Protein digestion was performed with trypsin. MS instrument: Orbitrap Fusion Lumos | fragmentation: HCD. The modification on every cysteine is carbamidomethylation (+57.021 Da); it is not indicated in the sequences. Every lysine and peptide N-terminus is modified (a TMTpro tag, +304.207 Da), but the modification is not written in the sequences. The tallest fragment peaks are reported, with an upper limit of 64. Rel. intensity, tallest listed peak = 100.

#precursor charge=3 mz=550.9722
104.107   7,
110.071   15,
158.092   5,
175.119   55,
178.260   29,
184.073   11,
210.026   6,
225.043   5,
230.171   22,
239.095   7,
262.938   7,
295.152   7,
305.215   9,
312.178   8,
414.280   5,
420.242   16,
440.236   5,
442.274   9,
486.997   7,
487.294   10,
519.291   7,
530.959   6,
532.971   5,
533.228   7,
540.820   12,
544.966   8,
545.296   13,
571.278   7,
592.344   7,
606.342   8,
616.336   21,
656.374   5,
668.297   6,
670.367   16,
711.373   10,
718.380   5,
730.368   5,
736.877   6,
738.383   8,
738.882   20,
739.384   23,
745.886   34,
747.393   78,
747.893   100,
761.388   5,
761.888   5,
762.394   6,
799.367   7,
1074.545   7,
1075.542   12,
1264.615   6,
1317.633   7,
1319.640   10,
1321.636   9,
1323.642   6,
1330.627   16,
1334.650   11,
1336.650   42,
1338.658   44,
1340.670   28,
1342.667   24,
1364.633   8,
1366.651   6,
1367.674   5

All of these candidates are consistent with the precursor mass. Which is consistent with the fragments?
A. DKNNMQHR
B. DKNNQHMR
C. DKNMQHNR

A
Ion types: b and y; matched: 10 for A, 6 for B and 4 for C.

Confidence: very high
What each peak is: y1 = 175.119, y2 = 312.178, y3 = 440.236, y4 = 571.278, y6 = 799.367, y7^2 = 616.336, b1 = 420.242, b4^2 = 540.820, b5^2 = 606.342, b6^2 = 670.367, y1-NH3 = 158.092, y2-NH3 = 295.152, y5-NH3 = 668.297, precursor-H2O^3 = 544.966, precursor-NH3^3 = 545.296, imm. H = 110.071, tag ion = 305.215